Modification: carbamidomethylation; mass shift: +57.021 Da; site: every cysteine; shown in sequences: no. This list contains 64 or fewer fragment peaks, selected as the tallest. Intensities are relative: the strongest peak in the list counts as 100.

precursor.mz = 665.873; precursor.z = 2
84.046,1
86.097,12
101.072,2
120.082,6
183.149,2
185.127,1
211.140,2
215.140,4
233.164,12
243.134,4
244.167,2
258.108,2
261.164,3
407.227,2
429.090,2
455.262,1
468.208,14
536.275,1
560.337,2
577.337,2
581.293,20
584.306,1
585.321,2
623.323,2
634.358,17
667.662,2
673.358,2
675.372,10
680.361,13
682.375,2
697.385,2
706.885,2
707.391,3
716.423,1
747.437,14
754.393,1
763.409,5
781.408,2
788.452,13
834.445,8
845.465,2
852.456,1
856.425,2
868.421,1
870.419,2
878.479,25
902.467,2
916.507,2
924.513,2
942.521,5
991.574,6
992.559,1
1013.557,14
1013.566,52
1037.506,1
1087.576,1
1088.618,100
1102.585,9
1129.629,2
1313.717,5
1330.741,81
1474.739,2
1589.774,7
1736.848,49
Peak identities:
  84.046 immonium E-H2O
  86.097 immonium L/I
  215.140 a2
  243.134 b2
  244.167 y2
  407.227 y3
  577.337 y5
  584.306 b5
  634.358 y6
  697.385 b6
  747.437 y7
  878.479 y8
  924.513 b9
  991.574 y9
  1087.576 b10
  1088.618 y10
  1330.741 precursor
Assignment: LEPLMIGGIYPK - 99%
Modifications: none; Calculated monoisotopic mass: 1329.7366 Da; Intensity explained: 48%; Cleavages seen: 8 of 11; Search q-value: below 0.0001; Measured neutral mass: 1329.731 Da
Probably co-isolated: FIFDETDARGELVSLER/3 at m/z 666.34, with y10 1129.629, y13 1474.739, y14 1589.774, y15 1736.848

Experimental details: The biological source of the sample is Pseudomonas fluorescens. The sample was digested using trypsin. The peptides were measured on TripleTOF 6600.